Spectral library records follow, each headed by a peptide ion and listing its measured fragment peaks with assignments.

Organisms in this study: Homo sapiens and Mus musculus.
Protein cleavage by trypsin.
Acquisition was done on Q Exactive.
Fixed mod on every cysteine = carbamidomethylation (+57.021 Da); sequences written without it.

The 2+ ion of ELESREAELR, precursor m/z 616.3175
> 86.092	4
> 86.097	21 L/I immonium
> 102.055	10 a1
> 110.071	4
> 112.087	3 R-NH3 immonium
> 129.102	14
> 143.118	4
> 147.112	5
> 158.092	7 y1-NH3
> 175.119	43 y1
> 197.129	10
> 215.139	29 a2
> 225.123	7 b2-H2O
> 239.971	11
> 243.134	8 b2
> 257.982	4
> 271.176	5 y2-NH3
> 288.202	100 y2
> 288.233	5
> 417.243	3 y3
> 430.732	54 y7^2
> 488.283	11 y4
> 551.798	22 y9^2
> 552.745	3
> 573.266	4
> 598.296	4
> 598.803	7
> 607.311	79 prec-H2O^2
> 609.977	3
> 610.284	6
> 610.621	4
> 744.362	5 b6
> 815.390	5 b7
> 843.421	13 y7-NH3
> 844.435	3
> 916.436	11 a8
> 926.420	10 b8-H2O
> 944.430	51 b8
> 972.469	15 y8-NH3
> 1057.511	10 b9
Match confidence: secure, 99%

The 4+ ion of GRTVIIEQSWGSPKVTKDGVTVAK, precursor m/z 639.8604
> 178.053	10
> 218.150	15 y2
> 226.154	16 internal PK
> 240.097	15
> 246.124	11
> 385.232	11 b7^2
> 414.244	20 b4
> 418.266	9 y4
> 499.335	16 a5
> 527.330	100 b5
> 559.354	11
> 574.354	16 y6
> 590.988	12
> 612.421	17
> 621.874	28 y12^2
> 656.371	17
> 665.391	9 y13^2
> 684.896	22 y14-H2O^2
> 689.384	15 y7
> 693.901	51 y14^2
> 741.464	9 a7
> 769.455	59 b7
> 786.939	36 y15^2
> 821.457	9 y16-H2O^2
> 830.457	43 y16^2
> 830.957	54 y16^2 iso1
> 877.447	13
> 878.448	18
> 885.975	16 y17-NH3^2
> 894.485	9 y17^2
> 894.984	12 y17^2 iso1
> 897.512	21 b8
> 918.524	17 y9
> 941.498	9
> 959.013	10 y18^2
> 966.533	12 b9-H2O
> 984.545	23 b9
> 1017.598	11 y10
> 1078.551	9
> 1242.741	9 y12
Match confidence: secure, 99%

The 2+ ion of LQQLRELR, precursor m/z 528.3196
> 84.045	11 E-H2O immonium
> 84.081	25
> 86.097	77 L/I immonium
> 101.071	16 Q immonium
> 102.055	16 E immonium
> 110.072	12
> 120.081	18
> 129.102	46
> 130.086	7
> 131.118	23
> 136.075	9
> 147.077	13
> 175.119	67 y1
> 225.124	11 b2-NH3
> 242.149	27 b2
> 265.117	8
> 272.189	7
> 279.134	11
> 288.202	100 y2
> 454.254	7
> 463.902	7
> 471.777	10 y7^2
> 506.240	14
> 507.309	7
> 509.768	9
> 510.272	13
> 511.294	11
> 519.316	9 prec-H2O^2
> 519.807	20 prec-NH3^2
> 556.321	9 y4-NH3
> 573.820	11
> 639.394	10 b5
> 639.839	12
> 669.403	13 y5-NH3
> 740.440	18 a6
> 768.433	44 b6
> 797.461	24 y6-NH3
> 853.521	7 a7
> 881.517	13 b7
> 908.503	7
Match confidence: probable, 95%